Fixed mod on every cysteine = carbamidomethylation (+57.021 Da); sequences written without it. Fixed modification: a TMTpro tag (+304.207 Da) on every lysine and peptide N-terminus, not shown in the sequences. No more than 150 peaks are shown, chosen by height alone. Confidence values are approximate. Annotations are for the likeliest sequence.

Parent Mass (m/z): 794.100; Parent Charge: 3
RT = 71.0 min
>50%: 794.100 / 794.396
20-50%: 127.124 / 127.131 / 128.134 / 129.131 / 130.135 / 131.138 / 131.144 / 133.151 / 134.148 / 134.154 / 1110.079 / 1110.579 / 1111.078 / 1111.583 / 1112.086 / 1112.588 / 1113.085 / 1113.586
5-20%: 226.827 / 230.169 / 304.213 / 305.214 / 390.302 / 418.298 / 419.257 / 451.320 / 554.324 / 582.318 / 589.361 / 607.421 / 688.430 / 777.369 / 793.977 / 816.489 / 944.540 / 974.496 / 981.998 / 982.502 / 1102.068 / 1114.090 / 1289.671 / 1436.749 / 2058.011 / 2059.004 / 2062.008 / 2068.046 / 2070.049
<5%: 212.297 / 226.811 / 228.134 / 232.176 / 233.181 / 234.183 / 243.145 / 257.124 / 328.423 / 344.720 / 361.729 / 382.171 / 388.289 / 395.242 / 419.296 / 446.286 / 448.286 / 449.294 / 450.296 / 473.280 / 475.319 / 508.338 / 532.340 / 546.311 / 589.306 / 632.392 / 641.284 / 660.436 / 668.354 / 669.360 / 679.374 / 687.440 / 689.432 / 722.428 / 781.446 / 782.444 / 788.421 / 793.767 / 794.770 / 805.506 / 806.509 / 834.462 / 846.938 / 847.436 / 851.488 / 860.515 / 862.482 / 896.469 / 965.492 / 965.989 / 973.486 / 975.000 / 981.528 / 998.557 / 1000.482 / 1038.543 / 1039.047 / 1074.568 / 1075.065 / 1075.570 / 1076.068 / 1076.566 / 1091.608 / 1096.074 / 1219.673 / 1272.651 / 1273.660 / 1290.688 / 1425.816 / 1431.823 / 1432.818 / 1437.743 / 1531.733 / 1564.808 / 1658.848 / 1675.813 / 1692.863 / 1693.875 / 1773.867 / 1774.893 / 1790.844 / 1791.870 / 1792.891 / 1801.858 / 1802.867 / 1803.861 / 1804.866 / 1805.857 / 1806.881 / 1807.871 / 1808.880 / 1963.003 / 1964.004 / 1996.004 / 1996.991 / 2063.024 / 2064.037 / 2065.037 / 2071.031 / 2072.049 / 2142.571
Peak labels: y1 +K at 451.320, y2 +R at 607.421, y2(2+) at 304.213, y3(2+) +D at 361.729, y4 +E at 851.488, y5 +F at 998.557, y7 +QY at 1289.671, y8 +F at 1436.749, y9 +Q at 1564.808, y10 +Q at 1692.863, y10(2+) at 846.938, y11(2+) +V at 896.469, y14 +GGG at 1963.003, y14(2+) at 981.998, b1 +I at 418.298, b2 +G at 475.319, b3 +G at 532.340, b4 +G at 589.361, b5 +V at 688.430, b6 +Q at 816.489, b7 +Q at 944.540, b8 +F at 1091.608, b9 +Q at 1219.673, b12 +YFE at 1658.848, b13 +D at 1773.867, b14(2+) +R at 965.492, y4-17 at 834.462, y5-17 at 981.528, y7-17 at 1272.651, y11-17 at 1774.893, y14-17(2+) at 973.486, a1 at 390.302, a5 at 660.436, prec-17(3+) at 788.421, prec(3+) at 794.100, int(VQ) at 228.134, int(QQ) at 257.124, cleaved tag at 305.214, tag reporter at 127.124, tag reporter at 127.131, tag reporter at 128.134, tag reporter at 129.131, tag reporter at 130.135, tag reporter at 131.138, tag reporter at 131.144, tag reporter at 133.151, tag reporter at 134.148, tag reporter at 134.154, b5 iso1 at 689.432, y10(2+) iso1 at 847.436, b14(2+) iso1 at 965.989, y14(2+) iso1 at 982.502, y7-17 iso1 at 1273.660, y8 iso1 at 1437.743, y10 iso1 at 1693.875, y14 iso1 at 1964.004
Possible sequences:
1) IGGGVQQFQYFEDRK (99%)
Elemental formula: C96[13C]14H168N24[15N]4O30; Theoretical neutral mass: 2379.2832 Da; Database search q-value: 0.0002; Protein match: Outer membrane protein beta-barrel domain-containing protein (Bd3043, Q6MIV4); Species: Bdellovibrio bacteriovorus; Measured neutral mass: 2379.278 Da

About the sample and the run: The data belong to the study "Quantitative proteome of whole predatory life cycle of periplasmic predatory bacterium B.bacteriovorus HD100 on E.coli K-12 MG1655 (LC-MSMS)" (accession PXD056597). Species of origin: Bdellovibrio bacteriovorus HD100. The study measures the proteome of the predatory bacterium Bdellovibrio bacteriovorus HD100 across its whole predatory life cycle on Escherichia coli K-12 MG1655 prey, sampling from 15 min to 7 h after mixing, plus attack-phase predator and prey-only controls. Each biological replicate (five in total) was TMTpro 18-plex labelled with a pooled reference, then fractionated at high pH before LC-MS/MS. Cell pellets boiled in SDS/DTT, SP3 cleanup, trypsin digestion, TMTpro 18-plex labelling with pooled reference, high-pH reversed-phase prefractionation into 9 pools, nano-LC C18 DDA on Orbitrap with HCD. Enzyme: trypsin. Spectra were acquired on Orbitrap Fusion Lumos.